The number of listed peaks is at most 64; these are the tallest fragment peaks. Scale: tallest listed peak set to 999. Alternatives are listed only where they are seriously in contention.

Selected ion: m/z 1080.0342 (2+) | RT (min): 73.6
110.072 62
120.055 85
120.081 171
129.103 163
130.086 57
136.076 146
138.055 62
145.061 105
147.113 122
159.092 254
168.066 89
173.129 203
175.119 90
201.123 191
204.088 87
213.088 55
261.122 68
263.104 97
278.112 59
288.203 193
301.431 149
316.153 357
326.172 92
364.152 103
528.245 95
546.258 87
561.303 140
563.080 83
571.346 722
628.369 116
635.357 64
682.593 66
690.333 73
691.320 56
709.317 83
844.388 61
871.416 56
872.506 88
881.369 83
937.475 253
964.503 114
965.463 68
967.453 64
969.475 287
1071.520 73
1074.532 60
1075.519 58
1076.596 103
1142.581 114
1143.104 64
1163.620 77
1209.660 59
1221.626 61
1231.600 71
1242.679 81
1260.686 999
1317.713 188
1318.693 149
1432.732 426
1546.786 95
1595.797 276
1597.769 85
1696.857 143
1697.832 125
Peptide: SLDFTYD(cam)PSGFSTLPDLVK [75%]
Neutral mass: 2158.054 Da
Ions assigned: y1+ at 147.113; y5+ at 571.346; y8+ at 872.506; y10+ at 1076.596; y11+ at 1163.620; y12+ at 1260.686; y13+ at 1432.732; y14+ at 1595.797; y15+ at 1696.857; b2+ at 201.123; b3+ at 316.153; y1-H2O+ at 129.103; y1-NH3+ at 130.086; y12-H2O+ at 1242.679; b5-H2O+ at 546.258; b6-H2O+ at 709.317; b7-H2O+ at 881.369; a2+ at 173.129; p-NH3++ at 1071.520; int. SG at 145.061; int. PD at 213.088; int. DF at 263.104; int. LPD at 326.172; int. DFT at 364.152; immonium F at 120.081; immonium Y at 136.076

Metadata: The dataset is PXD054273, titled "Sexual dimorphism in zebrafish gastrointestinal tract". Sampled organism(s): Danio rerio. The sample: material: gastrointestinal tract. Digest: trypsin. Acquisition details: instrument Q Exactive HF, fragmentation HCD.